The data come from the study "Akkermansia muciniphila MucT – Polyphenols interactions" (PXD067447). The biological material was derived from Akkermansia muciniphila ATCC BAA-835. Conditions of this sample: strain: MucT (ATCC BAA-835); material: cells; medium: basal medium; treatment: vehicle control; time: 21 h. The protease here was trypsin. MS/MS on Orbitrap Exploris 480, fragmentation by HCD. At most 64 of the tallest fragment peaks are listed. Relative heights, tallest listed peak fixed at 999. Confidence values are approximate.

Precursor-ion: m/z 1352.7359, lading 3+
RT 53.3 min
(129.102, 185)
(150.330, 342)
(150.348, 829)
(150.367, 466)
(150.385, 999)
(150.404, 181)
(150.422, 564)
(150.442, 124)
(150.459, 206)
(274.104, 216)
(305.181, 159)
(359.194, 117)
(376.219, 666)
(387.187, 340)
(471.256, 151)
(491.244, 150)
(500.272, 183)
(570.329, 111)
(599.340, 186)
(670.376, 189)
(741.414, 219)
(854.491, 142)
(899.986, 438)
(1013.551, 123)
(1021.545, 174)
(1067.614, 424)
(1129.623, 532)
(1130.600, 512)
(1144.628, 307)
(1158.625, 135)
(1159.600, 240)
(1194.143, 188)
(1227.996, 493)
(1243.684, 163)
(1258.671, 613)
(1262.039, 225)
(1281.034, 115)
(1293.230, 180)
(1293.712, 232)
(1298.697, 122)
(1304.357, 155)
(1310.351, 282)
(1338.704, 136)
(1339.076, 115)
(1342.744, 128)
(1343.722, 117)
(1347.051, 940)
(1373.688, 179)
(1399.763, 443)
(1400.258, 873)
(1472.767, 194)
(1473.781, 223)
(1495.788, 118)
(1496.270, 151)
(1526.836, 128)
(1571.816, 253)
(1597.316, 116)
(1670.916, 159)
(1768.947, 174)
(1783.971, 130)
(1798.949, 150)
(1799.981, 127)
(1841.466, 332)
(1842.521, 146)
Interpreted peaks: 305.181 [y(3) +SAK]; 376.219 [y(4) +A]; 491.244 [y(5) +D]; 1159.600 [y(11)]; 1258.671 [y(12) +V]; 1373.688 [y(13) +D]; 1472.767 [y(14) +V]; 1571.816 [y(15) +V]; 1670.916 [y(16) +V]; 1798.949 [y(18) +GA]; 899.986 [y(18)^2]; 1021.545 [y(20)^2 +KD]; 1144.628 [y(22)^2 +FV]; 274.104 [b(3) +SAD]; 387.187 [b(4) +I]; 500.272 [b(5) +I]; 599.340 [b(6) +V]; 670.376 [b(7) +A]; 741.414 [b(8) +A]; 854.491 [b(9) +I]; 1067.614 [b(11) +GR]; 1768.947 [b(18)]; 1129.623 [b(22)^2]; 1399.763 [b(28)^2]; 129.102 [y(1)-H2O]; 359.194 [y(4)-NH3]; 1347.051 [precursor-NH3^3]; 1400.258 [b(28)^2 M+1]; 1473.781 [y(14) M+1]
Leading candidate: SADIIVAAIGRPAFVTADFVKDGAVVVDVGINRVEDASAK
Estimated probability: 99%
Mods: none; Elemental formula: C180H295N49O57; Error: +4.1 ppm; Matched intensity: 51%; Bond coverage: 20 of 39; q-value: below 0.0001; Species: Akkermansia muciniphila; Neutral mass: 4055.186 Da